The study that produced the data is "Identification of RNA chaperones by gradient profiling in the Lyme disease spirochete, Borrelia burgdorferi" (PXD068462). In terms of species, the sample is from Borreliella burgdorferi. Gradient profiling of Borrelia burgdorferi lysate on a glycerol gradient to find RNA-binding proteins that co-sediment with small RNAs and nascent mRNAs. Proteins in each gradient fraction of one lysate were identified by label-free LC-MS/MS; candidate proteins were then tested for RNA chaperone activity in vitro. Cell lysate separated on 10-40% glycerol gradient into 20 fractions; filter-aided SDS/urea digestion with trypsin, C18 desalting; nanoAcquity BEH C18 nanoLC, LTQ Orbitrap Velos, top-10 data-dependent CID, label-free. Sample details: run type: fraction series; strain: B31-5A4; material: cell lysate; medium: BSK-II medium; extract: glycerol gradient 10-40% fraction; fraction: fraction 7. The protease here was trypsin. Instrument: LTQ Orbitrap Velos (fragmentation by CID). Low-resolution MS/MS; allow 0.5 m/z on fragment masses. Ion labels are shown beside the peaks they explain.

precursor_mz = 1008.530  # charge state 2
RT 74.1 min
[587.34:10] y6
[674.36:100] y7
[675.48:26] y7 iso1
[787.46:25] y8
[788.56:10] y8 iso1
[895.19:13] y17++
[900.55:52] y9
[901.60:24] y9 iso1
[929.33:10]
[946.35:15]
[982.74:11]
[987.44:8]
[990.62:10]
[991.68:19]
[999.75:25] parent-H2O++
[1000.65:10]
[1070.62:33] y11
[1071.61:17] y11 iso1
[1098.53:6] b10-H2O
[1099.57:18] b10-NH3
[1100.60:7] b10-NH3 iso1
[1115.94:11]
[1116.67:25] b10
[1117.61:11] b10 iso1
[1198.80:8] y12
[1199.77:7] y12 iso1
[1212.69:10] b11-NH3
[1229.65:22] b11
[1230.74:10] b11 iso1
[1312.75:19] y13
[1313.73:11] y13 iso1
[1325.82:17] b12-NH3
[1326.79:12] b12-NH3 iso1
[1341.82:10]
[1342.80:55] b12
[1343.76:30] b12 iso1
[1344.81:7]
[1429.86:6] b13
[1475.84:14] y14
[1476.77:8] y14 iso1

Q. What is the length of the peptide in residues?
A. Peptide length = 19 residues.

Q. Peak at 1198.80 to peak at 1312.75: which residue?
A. Measured gap 113.95 versus residue mass 114.04: a match to asparagine (N).

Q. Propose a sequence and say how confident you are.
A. {"NIAELYNQGILISNSGGPR": "99%"}

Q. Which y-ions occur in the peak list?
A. y6, y7, y8, y9, y11, y12, y13, y14 and y17.

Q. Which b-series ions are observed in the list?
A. b10, b11, b12 and b13.